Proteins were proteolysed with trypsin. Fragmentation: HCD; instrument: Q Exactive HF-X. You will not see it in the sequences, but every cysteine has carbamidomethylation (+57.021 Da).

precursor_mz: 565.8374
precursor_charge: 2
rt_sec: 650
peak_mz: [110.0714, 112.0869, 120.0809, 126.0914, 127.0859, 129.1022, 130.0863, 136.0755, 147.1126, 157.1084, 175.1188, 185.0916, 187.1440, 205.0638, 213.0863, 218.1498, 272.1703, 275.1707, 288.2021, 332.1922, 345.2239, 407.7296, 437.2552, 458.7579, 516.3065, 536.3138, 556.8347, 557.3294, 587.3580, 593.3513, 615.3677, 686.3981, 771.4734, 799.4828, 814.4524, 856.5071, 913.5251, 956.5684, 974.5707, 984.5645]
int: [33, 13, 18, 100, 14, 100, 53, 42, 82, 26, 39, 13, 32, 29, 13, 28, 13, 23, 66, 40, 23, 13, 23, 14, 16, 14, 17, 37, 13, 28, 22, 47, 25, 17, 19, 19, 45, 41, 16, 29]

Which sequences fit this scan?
{"RPYVVALGGAK": "99%"}

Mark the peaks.
147.1126 y1; 218.1498 y2; 275.1707 y3; 332.1922 y4; 974.5707 y10; 615.3677 b5; 686.3981 b6; 799.4828 b7; 856.5071 b8; 913.5251 b9; 984.5645 b10; 129.1022 y1-H2O; 130.0863 y1-NH3; 956.5684 a10; 556.8347 parent-H2O 2+; 557.3294 parent-NH3 2+; 112.0869 imm(R-NH3); 136.0755 imm(Y)

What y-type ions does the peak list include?
y1, y2, y3, y4 and y10.

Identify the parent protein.
Phosphoglycerate kinase (pgk, Q9Z519), residues 192 to 202.

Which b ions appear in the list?
b5, b6, b7, b8, b9 and b10.

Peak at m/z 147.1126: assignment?
The peak at m/z 147.1126 belongs to y1, i.e. the last residue (K), charge 1+.